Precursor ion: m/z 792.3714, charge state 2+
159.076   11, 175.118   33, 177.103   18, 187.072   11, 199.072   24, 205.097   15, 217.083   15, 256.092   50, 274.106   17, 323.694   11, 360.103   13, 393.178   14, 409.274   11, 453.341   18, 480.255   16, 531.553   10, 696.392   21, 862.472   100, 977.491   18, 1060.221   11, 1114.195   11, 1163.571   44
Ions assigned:
862.472 → y8
256.092 → b3-H2O
1163.571 → y11
175.118 → y1
199.072 → b2-H2O
977.491 → y9
177.103 → internal GF-CO
274.106 → b3
480.255 → y4
205.097 → internal GF
217.083 → b2
159.076 → internal TG
187.072 → internal GE
Proposed peptide: DTGFGEDPATLAYAR
P(correct): 99%
PTMs: none; Formula: C69H102N18O25; Intensity explained: 75%; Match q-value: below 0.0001; Protein's organism: Mycobacterium tuberculosis; Observed mass: 1582.728 Da

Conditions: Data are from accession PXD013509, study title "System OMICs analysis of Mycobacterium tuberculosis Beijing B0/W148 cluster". The sample was taken from Mycobacterium tuberculosis. Sample details: material: cells; medium: Middlebrook 7H9 with OADC; extract: whole-cell lysate, in-gel trypsin digest. The proteins had been digested by trypsin. Which instrument? Q Exactive.